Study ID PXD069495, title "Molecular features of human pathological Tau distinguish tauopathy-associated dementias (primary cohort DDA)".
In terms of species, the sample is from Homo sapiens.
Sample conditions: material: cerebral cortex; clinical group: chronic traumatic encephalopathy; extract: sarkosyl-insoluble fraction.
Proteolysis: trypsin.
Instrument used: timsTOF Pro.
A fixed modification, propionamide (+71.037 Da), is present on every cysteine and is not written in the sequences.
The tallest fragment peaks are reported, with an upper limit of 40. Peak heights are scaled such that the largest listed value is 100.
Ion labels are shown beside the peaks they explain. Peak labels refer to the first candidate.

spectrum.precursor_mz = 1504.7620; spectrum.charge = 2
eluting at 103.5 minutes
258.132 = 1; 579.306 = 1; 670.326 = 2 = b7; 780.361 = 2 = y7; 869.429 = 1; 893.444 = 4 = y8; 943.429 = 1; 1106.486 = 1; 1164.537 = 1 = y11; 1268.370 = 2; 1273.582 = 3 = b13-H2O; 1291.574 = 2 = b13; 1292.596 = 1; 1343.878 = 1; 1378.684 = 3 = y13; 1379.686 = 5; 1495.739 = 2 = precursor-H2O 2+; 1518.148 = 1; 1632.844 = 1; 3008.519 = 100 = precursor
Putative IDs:
#1 NAAAVQDGSQYSVLLIITDGVISDMAQTK, uncertain, 60%
#2 anything else, uncertain, 40%